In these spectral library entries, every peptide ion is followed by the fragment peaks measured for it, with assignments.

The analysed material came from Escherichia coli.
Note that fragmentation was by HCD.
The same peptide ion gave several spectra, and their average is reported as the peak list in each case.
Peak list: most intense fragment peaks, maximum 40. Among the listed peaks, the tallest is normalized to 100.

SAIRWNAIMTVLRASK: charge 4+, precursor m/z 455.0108
```
- 774.482 <100> = y7
- 131.081 <72> = a2
- 905.523 <65> = y8
- 673.435 <54> = y6
- 574.367 <52> = y5
- 453.265 <45> = y8++
- 647.350 <40>
- 799.420 <35> = b7
- 532.324 <29>
- 728.382 <25> = b6
- 795.421 <25>
- 754.435 <25>
- 387.745 <24> = y7++
- 233.165 <23>
- 159.076 <22> = b2
- 771.426 <22> = a7
- 794.419 <21>
- 570.314 <19> = IRWN internal
- 642.354 <18>
- 613.357 <17>
- 712.387 <16>
- 130.065 <15>
- 173.128 <15>
- 646.388 <14>
- 217.137 <13>
- 205.100 <12> = MT-CO internal
- 169.133 <11>
- 461.283 <11> = y4
- 777.426 <11>
- 385.255 <11>
- 428.262 <10> = b4
- 157.133 <10>
- 159.091 <10> = immonium W
- 528.266 <10> = RWNA internal
- 233.095 <10> = MT internal
- 887.512 <10> = y8-H2O
- 337.221 <9> = y6++
- 545.337 <9>
- 726.441 <9>
- 757.457 <9> = y7-NH3
```
Estimated probability: 99%

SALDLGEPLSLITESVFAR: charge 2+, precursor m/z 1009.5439
```
- 1332.753 <100> = y12
- 1518.817 <32> = y14
- 387.188 <31> = b4
- 159.077 <27> = b2
- 1122.615 <20> = y10
- 809.415 <18> = y7
- 175.119 <17> = y1
- 922.502 <16> = y8
- 579.325 <16> = y5
- 131.082 <16> = a2
- 272.160 <13> = b3
- 369.177 <13> = b4-H2O
- 183.149 <11> = PL-CO internal
- 1035.585 <10> = y9
- 298.177 <9> = PLS internal
- 1461.798 <8> = y13
- 411.262 <8> = PLSL internal
- 227.139 <8>
- 211.144 <7> = PL internal
- 286.140 <7> = DLG internal
- 120.081 <7> = immonium F
- 426.198 <6>
- 1235.704 <6> = y11
- 187.072 <6> = GE internal
- 1631.908 <6> = y15
- 280.166 <6> = PLS-H2O internal
- 110.071 <5>
- 708.369 <5> = y6
- 148.085 <5>
- 1314.748 <5> = y12-H2O
- 254.150 <5> = b3-H2O
- 298.141 <5>
- 573.253 <5>
- 171.113 <5> = LG internal
- 393.223 <4> = y3
- 129.102 <4>
- 444.210 <4>
- 185.129 <4> = AL internal
- 500.273 <4> = b5
- 376.199 <4> = y3-NH3
```
Estimated probability: 99%

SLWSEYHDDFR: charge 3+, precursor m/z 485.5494
```
- 173.129 <100> = a2
- 322.187 <49> = y2
- 159.092 <40> = immonium W
- 632.353 <32>
- 534.722 <21> = y8++
- 619.251 <20> = y9-NH3++
- 210.718 <18>
- 689.296 <16> = y5
- 201.123 <12> = b2
- 110.071 <11> = immonium H
- 231.061 <11> = DD internal
- 203.067 <10> = DD-CO internal
- 627.763 <7> = y9++
- 552.239 <7> = y4
- 916.305 <7>
- 304.431 <6>
- 1068.445 <6> = y8
- 426.682 <6> = y6++
- 170.060 <6>
- 933.335 <6>
- 852.352 <6> = y6
- 185.055 <6>
- 175.118 <6> = y1
- 130.065 <6>
- 345.152 <5> = y5++
- 981.409 <5> = y7
- 492.267 <4>
- 132.081 <4>
- 413.164 <4>
- 239.115 <4>
- 769.412 <4>
- 548.819 <3>
- 437.217 <3> = y3
- 435.735 <3>
- 308.330 <3>
- 1261.915 <3>
- 385.207 <3>
- 291.077 <3>
- 352.200 <3>
- 187.147 <3>
```
Estimated probability: 99%

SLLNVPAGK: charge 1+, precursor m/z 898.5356
```
- 372.224 <100> = y4
- 428.250 <21> = b4
- 201.123 <15> = b2
- 204.134 <13> = y2
- 228.134 <13> = LN internal
- 527.318 <11> = b5
- 86.097 <9> = immonium L/I
- 314.207 <9> = b3
- 354.214 <8> = y4-H2O
- 186.123 <7> = y2-H2O
- 471.292 <6> = y5
- 510.293 <6> = b5-NH3
- 499.323 <5> = a5
- 173.128 <5> = a2
- 97.365 <4>
- 214.118 <4> = NV internal
- 482.297 <4>
- 396.223 <4>
- 275.171 <3> = y3
- 226.118 <3> = PAG internal
- 244.129 <3>
- 585.334 <3> = y6
- 129.102 <3> = y1-H2O
- 169.097 <3> = PA internal
- 379.196 <2>
- 255.170 <2>
- 200.139 <2> = LN-CO internal
- 70.066 <2> = immonium P
- 327.202 <2> = LNV internal
- 414.234 <2>
- 509.307 <2> = b5-H2O
- 698.419 <2> = y7
- 368.254 <2>
- 141.102 <2> = PA-CO internal
- 400.257 <2> = a4
- 383.229 <2>
- 410.240 <2> = b4-H2O
- 369.213 <2>
- 285.155 <1>
- 283.139 <1>
```
Estimated probability: 99%

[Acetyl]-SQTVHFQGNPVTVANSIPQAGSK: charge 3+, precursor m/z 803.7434
```
- 587.315 <100> = y6
- 1041.474 <51> = b9
- 280.166 <35> = PVT-H2O internal
- 1023.469 <33> = b9-H2O
- 901.473 <24> = y9
- 972.509 <21> = y10
- 1172.625 <20> = y12
- 169.134 <18> = PV-CO internal
- 201.123 <16> = TV internal
- 787.432 <13> = y8
- 173.129 <13> = TV-CO internal
- 660.820 <13> = b12-H2O++
- 136.076 <12>
- 362.204 <12> = y4
- 700.399 <11> = y7
- 129.102 <11> = y1-H2O
- 521.242 <10> = b9++
- 652.313 <10>
- 240.098 <9> = b2-H2O
- 512.235 <9> = b9-H2O++
- 298.177 <9> = PVT internal
- 1071.577 <9> = y11
- 297.156 <8> = PQA internal
- 870.411 <8> = b7
- 226.119 <8> = PQ internal
- 197.129 <8> = PV internal
- 175.119 <8>
- 210.026 <8>
- 1155.599 <7> = y12-NH3
- 569.767 <7> = b10++
- 569.303 <7> = y6-H2O
- 670.327 <7> = b12++ isotope
- 955.486 <7> = y10-NH3
- 595.283 <7> = b5
- 110.072 <7> = immonium H
- 561.263 <7>
- 669.824 <7> = b12++
- 147.113 <6> = y1
- 101.071 <6> = immonium Q
- 643.304 <6>
```
Estimated probability: 99%